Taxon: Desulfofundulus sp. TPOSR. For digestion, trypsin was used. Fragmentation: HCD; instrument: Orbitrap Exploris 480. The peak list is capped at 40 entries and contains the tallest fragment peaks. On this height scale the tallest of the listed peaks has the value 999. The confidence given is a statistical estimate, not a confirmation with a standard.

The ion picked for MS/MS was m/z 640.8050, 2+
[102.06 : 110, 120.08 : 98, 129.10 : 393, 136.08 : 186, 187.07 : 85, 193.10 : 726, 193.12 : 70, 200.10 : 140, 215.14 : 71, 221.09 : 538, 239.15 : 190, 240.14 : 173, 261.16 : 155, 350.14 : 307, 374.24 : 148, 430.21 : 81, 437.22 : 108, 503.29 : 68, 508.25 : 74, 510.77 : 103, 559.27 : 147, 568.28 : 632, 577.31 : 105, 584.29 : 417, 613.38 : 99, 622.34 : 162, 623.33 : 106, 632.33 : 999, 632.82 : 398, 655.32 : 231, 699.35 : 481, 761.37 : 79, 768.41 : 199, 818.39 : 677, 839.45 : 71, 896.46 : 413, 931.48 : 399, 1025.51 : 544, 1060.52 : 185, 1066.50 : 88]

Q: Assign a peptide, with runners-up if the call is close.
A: GYELGEEELNK (confidence 99%)

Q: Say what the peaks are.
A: immonium E = 102.06; y1-H2O = 129.10; immonium Y = 136.08; internal GE = 187.07; a2 = 193.10; b2 = 221.09; y2 = 261.16; b3 = 350.14; y3 = 374.24; y4 = 503.29; y5 = 632.33; y6 = 761.37; y7 = 818.39; y8 = 931.48; y9 = 1060.52

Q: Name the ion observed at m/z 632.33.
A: Peak at m/z 632.33, assigned y5: the last 5 residues (EELNK), charge 1+.

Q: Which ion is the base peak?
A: What appears at m/z 632.33 is y5, namely the last 5 residues (EELNK), charge 1+.